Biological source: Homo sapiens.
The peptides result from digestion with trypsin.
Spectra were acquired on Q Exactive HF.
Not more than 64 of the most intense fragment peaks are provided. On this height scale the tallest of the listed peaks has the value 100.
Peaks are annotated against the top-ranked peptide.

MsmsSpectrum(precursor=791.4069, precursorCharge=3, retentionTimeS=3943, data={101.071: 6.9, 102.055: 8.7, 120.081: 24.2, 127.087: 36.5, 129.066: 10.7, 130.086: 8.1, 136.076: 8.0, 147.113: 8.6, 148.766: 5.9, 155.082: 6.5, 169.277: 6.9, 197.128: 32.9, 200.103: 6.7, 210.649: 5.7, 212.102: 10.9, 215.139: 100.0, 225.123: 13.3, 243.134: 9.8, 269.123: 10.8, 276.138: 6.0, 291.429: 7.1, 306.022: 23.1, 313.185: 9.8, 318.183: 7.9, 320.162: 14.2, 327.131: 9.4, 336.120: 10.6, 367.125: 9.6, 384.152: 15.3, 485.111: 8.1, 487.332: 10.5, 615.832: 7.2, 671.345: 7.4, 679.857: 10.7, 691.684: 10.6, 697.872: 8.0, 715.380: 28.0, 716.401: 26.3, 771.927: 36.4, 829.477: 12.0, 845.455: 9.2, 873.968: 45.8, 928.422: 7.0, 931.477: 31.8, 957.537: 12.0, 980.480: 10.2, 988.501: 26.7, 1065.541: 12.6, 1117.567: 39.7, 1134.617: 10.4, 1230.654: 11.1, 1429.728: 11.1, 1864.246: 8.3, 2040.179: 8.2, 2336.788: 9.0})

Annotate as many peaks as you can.
147.113  y1 +K
487.332  y4 +RLA
716.401  y6 +ND
829.477  y7 +L
957.537  y8 +Q
1117.567  y9 +C[Carbamidomethyl]
1230.654  y10 +L
615.832  y10²⁺
679.857  y11²⁺ +Q
715.380  y12²⁺ +A
771.927  y13²⁺ +L
845.455  y14²⁺ +F
873.968  y15²⁺ +G
931.477  y16²⁺ +D
988.501  y17²⁺ +N
691.684  y18³⁺ +P
1065.541  y19²⁺ +G
243.134  b2 +EI
130.086  y1-NH3
671.345  y11-NH3²⁺
225.123  b2-H2O
102.055  a1
215.139  a2
127.087  internal-GP-CO
155.082  internal-GP
200.103  internal-AQ
212.102  internal-PN
269.123  internal-GPN
313.185  internal-LAQ
327.131  internal-PND
384.152  internal-GPND
101.071  imm(Q)
120.081  imm(F)

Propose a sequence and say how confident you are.
EIGPNDGFLAQLC[Carbamidomethyl]QLNDRLAK [99%]